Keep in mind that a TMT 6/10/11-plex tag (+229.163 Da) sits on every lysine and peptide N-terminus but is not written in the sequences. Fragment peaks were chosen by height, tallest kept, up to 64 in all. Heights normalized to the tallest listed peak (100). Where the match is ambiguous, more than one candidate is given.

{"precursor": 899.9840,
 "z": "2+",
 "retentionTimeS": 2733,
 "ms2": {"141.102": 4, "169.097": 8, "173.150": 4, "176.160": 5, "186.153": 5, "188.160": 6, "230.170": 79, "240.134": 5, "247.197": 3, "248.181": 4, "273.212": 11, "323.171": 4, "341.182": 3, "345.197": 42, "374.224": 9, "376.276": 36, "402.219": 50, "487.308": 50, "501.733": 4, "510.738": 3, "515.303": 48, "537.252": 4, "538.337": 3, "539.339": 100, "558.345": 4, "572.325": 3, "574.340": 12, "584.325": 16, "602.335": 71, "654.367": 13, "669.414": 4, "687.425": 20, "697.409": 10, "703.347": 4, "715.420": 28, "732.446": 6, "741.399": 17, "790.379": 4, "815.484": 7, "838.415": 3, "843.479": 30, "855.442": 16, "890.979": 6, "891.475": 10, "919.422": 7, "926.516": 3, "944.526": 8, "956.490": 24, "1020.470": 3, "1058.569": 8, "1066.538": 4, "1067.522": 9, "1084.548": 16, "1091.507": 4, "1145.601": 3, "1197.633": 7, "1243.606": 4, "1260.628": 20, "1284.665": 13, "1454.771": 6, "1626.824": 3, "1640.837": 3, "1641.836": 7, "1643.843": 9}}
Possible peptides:
* DGISIQTNSDYK, 99%
Chemical formula: C72[13C]8H129N17[15N]2O27
Precursor error: +1.1 ppm
Share of listed intensity explained: 85%
Bonds covered: 11 of 11
Measured neutral mass: 1797.953 Da
Order not shown by the fragments: none
Ions assigned:
376.276  y1
539.339  y2
654.367  y3
741.399  y4
855.442  y5
956.490  y6
1084.548  y7
1197.633  y8
1284.665  y9
1454.771  y11
345.197  b1
402.219  b2
515.303  b3
602.335  b4
715.420  b5
843.479  b6
944.526  b7
1058.569  b8
1145.601  b9
1260.628  b10
838.415  y5-NH3
1066.538  y7-H2O
1067.522  y7-NH3
584.325  b4-H2O
697.409  b5-H2O
926.516  b7-H2O
1243.606  b10-NH3
374.224  a2
487.308  a3
574.340  a4
687.425  a5
815.484  a6
890.979  p-H2O++
891.475  p-NH3++
230.170  intact tag

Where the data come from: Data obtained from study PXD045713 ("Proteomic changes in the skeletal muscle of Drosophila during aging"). The sample under study is from Drosophila melanogaster. Recorded for this sample: run type: fraction series; strain: w1118; material: thorax (skeletal muscle), male; mixed conditions: age 1 week and 8 weeks; fraction: 11. Digestion enzyme: trypsin. Fragmentation by HCD; spectra measured on Orbitrap Fusion.